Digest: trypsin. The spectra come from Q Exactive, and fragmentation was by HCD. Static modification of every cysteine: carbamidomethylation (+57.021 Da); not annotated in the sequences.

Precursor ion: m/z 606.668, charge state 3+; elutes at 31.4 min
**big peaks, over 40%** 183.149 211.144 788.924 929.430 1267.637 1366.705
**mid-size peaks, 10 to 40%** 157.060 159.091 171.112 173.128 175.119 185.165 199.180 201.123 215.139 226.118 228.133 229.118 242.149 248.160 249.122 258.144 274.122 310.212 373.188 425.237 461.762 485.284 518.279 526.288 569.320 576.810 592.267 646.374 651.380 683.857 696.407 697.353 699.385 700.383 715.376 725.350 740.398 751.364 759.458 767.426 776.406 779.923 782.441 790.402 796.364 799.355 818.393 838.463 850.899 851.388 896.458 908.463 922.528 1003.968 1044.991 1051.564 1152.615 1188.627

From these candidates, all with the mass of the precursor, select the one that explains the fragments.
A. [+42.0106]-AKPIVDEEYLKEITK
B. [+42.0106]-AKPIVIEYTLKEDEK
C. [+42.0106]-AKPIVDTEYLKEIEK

Selected: C, [+42.0106]-AKPIVDTEYLKEIEK. The matched b and y ions number 9 for A, 6 for B and 17 for C.

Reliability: high
Marked peaks: y13^2 = 788.924, y11 = 1366.705, y10 = 1267.637, y7 = 922.528, y8^2 = 526.288, int(PIVD) = 425.237, y5 = 646.374, y9 = 1152.615, y11^2 = 683.857, y6 = 759.458, int(PIV) = 310.212, y4 = 518.279, y2-18 = 258.144, y13-18^2 = 779.923, y9^2 = 576.810, y8 = 1051.564, b12^2 = 715.376, y12^2 = 740.398, b7 = 767.426, y7^2 = 461.762, b2 = 242.149